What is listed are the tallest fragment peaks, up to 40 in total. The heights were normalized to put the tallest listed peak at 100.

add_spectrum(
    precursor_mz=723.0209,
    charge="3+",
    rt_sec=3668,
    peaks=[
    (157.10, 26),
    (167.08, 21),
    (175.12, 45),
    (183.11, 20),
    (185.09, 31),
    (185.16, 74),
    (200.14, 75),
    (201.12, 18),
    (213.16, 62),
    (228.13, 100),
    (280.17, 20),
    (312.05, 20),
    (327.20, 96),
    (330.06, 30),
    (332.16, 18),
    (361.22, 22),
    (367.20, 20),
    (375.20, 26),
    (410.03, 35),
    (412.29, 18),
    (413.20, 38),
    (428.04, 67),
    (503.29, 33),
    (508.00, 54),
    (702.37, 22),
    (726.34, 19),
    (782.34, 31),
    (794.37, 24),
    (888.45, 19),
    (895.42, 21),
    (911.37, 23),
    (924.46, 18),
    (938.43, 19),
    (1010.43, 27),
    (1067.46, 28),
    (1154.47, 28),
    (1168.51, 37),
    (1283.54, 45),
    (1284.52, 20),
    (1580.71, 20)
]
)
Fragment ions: 175.12 = y1, 361.22 = y3, 503.29 = y5, 911.37 = y6, 1010.43 = y7, 1067.46 = y8, 1168.51 = y9, 1283.54 = y10, 1580.71 = y13, 213.16 = b2, 327.20 = b3, 782.34 = y13-NH3^2, 185.16 = a2, 332.16 = internal-FPS, 375.20 = internal-NIF, 413.20 = internal-PSID
Proposed sequence: VLNIFPSIDTGVC(+305.07)AASVR - 90%
Formula: C92H151N25O31S2
Calculated mass: 2166.0449 Da
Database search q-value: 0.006
Measured neutral mass: 2166.041 Da
Order taken from the database: V1-L2, I4-F5, P6-I8, S16-V17

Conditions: Species sampled: Klebsiella pneumoniae. Recorded for this sample: extract: phosphopeptide enrichment. Proteolytic enzyme: trypsin. Instrument: TripleTOF 5600.